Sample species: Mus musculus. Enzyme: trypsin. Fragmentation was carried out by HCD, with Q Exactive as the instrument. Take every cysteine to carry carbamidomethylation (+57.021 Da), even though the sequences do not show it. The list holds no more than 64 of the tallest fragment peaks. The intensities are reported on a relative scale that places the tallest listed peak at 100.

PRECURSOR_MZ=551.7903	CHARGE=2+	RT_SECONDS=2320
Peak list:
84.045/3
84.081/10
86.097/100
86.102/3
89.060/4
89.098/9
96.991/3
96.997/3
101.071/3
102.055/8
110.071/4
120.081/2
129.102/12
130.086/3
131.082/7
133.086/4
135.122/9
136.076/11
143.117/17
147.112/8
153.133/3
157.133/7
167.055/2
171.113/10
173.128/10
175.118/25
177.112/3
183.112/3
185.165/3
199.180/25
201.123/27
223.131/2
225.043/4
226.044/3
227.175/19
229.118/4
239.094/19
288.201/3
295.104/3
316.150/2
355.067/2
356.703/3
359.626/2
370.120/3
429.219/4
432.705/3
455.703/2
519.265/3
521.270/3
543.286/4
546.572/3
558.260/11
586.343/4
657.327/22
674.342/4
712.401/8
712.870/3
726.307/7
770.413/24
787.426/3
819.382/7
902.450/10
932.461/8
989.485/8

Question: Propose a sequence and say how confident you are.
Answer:
* ISDLQEELR (very high, 99%)

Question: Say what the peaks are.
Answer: 86.097 (L/I immonium); 201.123 (b2+); 175.118 (y1+); 902.450 (y7+); 173.128 (a2+); 102.055 (E immonium); 989.485 (y8+); 674.342 (y5+); 229.118 (int(DL)); 787.426 (y6+); 84.045 (E-H2O immonium); 183.112 (b2-H2O+); 101.071 (Q immonium); 288.201 (y2+); 316.150 (b3+)

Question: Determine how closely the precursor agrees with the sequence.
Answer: With a calculated m/z of 551.7906, the error comes to -0.5 ppm.

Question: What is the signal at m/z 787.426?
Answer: Identity of m/z 787.426: y6+ - the last 6 residues (LQEELR), charge 1+.